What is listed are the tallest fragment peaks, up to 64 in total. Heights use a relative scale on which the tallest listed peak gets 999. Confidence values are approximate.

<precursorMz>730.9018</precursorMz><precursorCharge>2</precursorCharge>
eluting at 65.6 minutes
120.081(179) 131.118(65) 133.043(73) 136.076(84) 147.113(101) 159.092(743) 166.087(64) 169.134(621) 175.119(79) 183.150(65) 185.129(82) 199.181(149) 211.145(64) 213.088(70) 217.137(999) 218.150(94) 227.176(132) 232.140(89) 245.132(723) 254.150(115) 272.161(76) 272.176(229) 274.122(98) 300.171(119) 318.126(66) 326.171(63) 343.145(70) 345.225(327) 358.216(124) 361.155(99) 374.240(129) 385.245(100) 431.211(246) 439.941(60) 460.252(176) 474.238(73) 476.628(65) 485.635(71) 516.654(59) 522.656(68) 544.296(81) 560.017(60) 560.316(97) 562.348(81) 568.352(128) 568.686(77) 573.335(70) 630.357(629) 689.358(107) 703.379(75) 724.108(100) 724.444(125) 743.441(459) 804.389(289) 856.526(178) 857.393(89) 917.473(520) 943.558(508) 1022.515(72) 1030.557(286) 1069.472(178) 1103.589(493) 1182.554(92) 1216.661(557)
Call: IMLC[+57.0215]SLLGIDIGR (prob. 99%)
Modified residues: carbamidomethylation on C4
Elemental formula: C63H113N17O18S2
Error: -0.0 ppm
Explained intensity: 45%
From protein: phosphoglycerate mutase (2,3-diphosphoglycerate-dependent) (sll0395, Q55734)
Protein's organism: Synechocystis sp.
Observed mass: 1459.789 Da
Order taken from the database: I1-M2
Fragment annotation: imm(C(cam)) at 133.043 | y(1) at 175.119 | int. LL-CO at 199.181 | a(2) at 217.137 | int. LL at 227.176 | y(2) at 232.140 | b(2) at 245.132 | int. LC[+57.0215] at 274.122 | int. LC[+57.0215]S-H2O at 343.145 | y(3) at 345.225 | b(3) at 358.216 | int. LC[+57.0215]S at 361.155 | y(4) at 460.252 | int. LC[+57.0215]SL at 474.238 | y(5) at 573.335 | y(6) at 630.357 | y(7) at 743.441 | y(8) at 856.526 | y(9) at 943.558 | y(10) at 1103.589
Likely also present: LMWLIDEWGVAK, charge 2, m/z 730.88; its peaks: y(1) at 147.113 | y(2) at 218.150 | y(4) at 374.240 | b(3) at 431.211 | b(4) at 544.296 | y(5) at 560.316 | y(6) at 689.358 | y(7) at 804.389 | y(8) at 917.473 | y(9) at 1030.557

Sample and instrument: Source species: Synechocystis sp. PCC 6803 substr. GT-I. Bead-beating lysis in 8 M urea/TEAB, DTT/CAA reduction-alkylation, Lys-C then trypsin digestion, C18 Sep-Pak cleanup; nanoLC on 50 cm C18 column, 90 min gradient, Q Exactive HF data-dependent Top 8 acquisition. Recorded for this sample: strain: PCC 6803 substrain GT-I; material: cells; medium: BG-11; setting: turbidostat photobioreactor, artificial day-night light regime, 7% CO2. Protease for the digest: trypsin. MS2 spectra: HCD, acquired on Q Exactive HF.